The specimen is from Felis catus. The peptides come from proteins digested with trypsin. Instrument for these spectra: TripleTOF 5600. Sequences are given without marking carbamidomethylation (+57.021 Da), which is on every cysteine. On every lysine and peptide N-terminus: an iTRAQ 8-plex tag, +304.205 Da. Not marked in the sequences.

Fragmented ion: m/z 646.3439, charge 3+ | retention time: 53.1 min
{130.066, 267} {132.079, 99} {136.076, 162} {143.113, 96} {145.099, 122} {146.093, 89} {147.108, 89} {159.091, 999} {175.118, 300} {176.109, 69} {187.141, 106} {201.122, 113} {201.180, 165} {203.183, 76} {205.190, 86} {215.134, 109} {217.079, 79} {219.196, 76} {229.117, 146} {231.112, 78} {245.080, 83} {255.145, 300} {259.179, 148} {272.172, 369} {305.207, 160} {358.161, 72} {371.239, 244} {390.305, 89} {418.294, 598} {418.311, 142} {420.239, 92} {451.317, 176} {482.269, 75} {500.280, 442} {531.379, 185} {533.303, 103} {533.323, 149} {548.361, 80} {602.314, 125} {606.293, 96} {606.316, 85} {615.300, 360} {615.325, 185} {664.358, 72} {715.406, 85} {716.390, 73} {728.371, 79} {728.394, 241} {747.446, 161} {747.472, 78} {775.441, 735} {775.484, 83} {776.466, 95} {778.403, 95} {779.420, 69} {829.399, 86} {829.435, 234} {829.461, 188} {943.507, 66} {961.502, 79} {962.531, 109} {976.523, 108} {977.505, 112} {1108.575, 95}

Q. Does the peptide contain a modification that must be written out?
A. No modifications to list.

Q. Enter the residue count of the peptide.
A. Peptide length = 13 residues.

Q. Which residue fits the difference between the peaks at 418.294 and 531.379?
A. Gap: 113.085 | Match: leucine or isoleucine (L/I) | Residue mass: 113.084

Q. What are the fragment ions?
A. {"y1": 175.118, "y2": 272.172, "y3": 371.239, "y4": 500.280, "y5": 615.300, "y6": 728.394, "y7": 829.435, "y8": 976.523, "b1": 418.294, "b2": 531.379, "b4": 775.441, "b6": 1108.575, "y2-NH3": 255.145, "y4-H2O": 482.269, "b5-H2O": 943.507, "a1": 390.305, "a4": 747.446, "int. LD-CO": 201.122, "int. LD": 229.117, "int. LDE": 358.161, "imm. W": 159.091}

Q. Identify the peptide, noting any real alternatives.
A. LLDEWFTLDEVPR
Certainty: confident, 99%

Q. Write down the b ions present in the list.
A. b1, b2, b4 and b6.

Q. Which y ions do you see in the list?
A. y1, y2, y3, y4, y5, y6, y7 and y8.

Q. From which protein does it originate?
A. Extended synaptotagmin 2 (ESYT2, A0ABI7VRF6), residues 402 to 414.

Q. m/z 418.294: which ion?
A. m/z 418.294, ion b1, the first residue (L), charge 1+.